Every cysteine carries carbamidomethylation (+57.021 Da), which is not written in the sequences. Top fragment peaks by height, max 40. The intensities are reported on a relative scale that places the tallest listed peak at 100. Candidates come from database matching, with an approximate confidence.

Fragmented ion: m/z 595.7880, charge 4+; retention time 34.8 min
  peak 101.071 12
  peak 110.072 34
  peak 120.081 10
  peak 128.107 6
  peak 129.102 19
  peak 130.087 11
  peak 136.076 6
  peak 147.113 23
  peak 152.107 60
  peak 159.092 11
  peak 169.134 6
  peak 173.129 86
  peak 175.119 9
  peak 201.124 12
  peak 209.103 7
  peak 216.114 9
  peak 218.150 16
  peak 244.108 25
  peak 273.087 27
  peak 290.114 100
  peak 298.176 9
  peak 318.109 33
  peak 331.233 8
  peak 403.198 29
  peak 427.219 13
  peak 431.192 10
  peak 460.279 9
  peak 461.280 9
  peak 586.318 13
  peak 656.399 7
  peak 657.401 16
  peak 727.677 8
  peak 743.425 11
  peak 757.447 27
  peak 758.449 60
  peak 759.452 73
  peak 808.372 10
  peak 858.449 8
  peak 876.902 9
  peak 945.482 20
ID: TVGWIAHWSEMHSDGMK[Crotonyl]IAR (confidence 0.40)
Precursor neutral mass: 2379.123 Da
Marked peaks: 110.07 immonium H | 159.09 immonium W | 173.13 a2 | 175.12 y1 | 201.12 b2 | 743.43 y6 | 808.37 y13++ | 858.45 y7 | 876.90 y14++ | 945.48 y8

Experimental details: The sample material stems from Escherichia coli. Sample details: material: whole-cell protein; genotype: wild type; extract: crotonyl-lysine peptide enrichment. The protease used was trypsin. Spectra were recorded on Q Exactive using HCD fragmentation.